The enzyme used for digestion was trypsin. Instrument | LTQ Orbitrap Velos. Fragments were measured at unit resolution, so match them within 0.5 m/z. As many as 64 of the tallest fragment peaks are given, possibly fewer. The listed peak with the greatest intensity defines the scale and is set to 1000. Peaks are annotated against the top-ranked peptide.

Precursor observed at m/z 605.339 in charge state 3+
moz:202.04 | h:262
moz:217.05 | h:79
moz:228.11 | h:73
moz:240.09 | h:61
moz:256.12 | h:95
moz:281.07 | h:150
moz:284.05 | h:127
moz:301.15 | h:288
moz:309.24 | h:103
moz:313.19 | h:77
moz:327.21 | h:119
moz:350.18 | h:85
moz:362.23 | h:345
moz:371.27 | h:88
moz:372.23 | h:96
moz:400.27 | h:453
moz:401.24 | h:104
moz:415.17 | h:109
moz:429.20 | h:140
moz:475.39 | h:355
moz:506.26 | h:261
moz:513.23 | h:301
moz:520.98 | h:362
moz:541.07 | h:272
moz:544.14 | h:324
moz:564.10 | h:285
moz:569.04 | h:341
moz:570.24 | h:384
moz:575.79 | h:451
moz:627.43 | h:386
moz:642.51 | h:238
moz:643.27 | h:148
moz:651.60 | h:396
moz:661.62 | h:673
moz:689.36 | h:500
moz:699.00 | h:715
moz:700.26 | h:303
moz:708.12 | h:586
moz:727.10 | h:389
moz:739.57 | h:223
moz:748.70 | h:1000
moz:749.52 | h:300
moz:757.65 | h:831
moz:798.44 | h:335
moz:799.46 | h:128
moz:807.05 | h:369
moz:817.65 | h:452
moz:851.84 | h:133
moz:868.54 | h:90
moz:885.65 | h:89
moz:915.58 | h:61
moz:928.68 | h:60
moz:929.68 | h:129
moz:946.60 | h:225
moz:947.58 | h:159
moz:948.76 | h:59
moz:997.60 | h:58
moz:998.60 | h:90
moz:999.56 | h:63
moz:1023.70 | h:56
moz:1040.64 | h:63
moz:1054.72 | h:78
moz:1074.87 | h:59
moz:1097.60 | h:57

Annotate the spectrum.
ion	m/z
y4	362.23
y5 +L	475.39
y7 +TL	689.36
y9 +GA	817.65
y10 +E	946.60
y13^2 +NIQ	651.60
y14^2 +L	708.12
y15^2 +V	757.65
y16^2 +V	807.05
b2 +SN	202.04
b3 +V	301.15
b4 +V	400.27
b5 +L	513.23
b6 +N	627.43
b8 +IQ	868.54
b9 +E	997.60
b10 +G	1054.72
b14^2	727.10
y10-18	928.68
y13-18^2	642.51
b13-18^2	661.62
b4 iso1	401.24
y10 iso1	947.58

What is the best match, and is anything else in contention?
SNVVLNIQEGATLLGGTK
Match confidence: 0.99
Competing matches: nothing close

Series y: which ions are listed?
y4, y5, y7, y9, y10, y13, y14, y15 and y16.

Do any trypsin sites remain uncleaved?
Missed cleavages: none.

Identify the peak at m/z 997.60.
m/z 997.60, ion b9, the first 9 residues (SNVVLNIQE), charge 1+.